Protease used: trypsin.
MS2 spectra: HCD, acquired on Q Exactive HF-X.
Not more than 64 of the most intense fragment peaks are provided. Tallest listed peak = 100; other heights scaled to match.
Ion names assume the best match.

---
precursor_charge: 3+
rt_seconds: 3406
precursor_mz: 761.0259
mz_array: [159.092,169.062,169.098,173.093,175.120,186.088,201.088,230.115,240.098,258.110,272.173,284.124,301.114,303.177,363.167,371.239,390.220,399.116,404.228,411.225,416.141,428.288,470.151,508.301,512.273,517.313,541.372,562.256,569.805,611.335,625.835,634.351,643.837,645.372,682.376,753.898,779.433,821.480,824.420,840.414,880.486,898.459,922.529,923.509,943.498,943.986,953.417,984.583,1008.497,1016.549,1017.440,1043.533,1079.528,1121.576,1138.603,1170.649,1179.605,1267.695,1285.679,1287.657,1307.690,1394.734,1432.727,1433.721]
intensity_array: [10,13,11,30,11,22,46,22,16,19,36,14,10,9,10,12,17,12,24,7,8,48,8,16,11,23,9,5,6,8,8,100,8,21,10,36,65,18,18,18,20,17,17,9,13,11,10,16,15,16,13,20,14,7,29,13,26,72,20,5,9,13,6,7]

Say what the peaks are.
175.120 y1
272.173 y2
371.239 y3
508.301 y4
821.480 y8
922.529 y9
1138.603 y11
569.805 y11++
1285.679 y12
1432.727 y13
824.420 y15++
186.088 b2
301.114 b3
416.141 b4
1121.576 y11-NH3
169.062 b2-NH3
399.116 b4-NH3
470.151 b5-NH3
230.115 int(TGA)
363.167 int(FNT)
1433.721 y13 iso1

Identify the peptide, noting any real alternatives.
ANDDAFNTFFSETGAGKHVPR (confidence 99%)

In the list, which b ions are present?
b2, b3 and b4.

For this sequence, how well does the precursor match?
Calculation gives m/z 761.0259, hence an error of 0.0 ppm.

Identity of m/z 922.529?
The ion observed at m/z 922.529 is y9. It represents the last 9 residues (TGAGKHVPR), charge 1+.